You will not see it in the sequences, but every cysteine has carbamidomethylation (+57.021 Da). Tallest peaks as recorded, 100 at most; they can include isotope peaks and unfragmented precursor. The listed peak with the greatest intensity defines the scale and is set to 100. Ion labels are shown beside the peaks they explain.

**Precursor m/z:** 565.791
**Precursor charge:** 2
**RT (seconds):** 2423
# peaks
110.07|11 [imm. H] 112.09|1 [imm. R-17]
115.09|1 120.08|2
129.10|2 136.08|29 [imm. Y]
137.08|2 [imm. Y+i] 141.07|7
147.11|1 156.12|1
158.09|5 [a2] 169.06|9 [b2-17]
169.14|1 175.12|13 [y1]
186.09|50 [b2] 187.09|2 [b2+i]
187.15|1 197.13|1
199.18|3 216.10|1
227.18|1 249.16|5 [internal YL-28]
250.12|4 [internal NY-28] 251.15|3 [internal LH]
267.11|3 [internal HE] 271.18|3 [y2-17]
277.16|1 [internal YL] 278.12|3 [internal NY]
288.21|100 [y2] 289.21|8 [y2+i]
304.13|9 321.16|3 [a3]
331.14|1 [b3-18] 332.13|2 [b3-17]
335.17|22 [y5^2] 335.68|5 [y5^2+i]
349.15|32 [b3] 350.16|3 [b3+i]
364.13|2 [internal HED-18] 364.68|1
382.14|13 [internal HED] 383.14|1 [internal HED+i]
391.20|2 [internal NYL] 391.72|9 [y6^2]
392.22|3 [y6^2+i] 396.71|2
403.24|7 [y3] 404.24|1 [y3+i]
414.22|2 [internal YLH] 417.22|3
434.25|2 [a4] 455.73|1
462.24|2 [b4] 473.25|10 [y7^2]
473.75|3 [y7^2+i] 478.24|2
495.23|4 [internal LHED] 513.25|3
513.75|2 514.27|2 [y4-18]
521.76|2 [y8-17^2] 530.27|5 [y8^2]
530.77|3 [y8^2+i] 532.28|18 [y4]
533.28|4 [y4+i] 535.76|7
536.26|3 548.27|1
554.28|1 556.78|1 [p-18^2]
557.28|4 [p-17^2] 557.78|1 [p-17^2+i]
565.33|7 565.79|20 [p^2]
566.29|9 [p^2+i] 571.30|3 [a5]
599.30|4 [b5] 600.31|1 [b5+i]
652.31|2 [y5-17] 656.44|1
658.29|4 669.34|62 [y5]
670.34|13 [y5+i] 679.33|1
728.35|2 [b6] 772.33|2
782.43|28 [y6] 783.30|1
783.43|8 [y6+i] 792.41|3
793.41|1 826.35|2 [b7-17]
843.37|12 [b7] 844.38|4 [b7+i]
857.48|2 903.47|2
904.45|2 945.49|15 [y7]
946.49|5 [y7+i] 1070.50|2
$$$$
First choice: ANYLHEDLR
Estimated probability: 99%
Matched intensity: 88% | Order taken from the database: none

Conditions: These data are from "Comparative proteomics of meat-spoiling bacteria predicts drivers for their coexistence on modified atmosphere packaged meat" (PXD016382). Sample conditions: material: bacterial cells; medium: meat simulation medium; time: exponential growth phase. Digestion protease: trypsin. For these measurements the instrument was Q Exactive HF-X and fragmentation was done by HCD.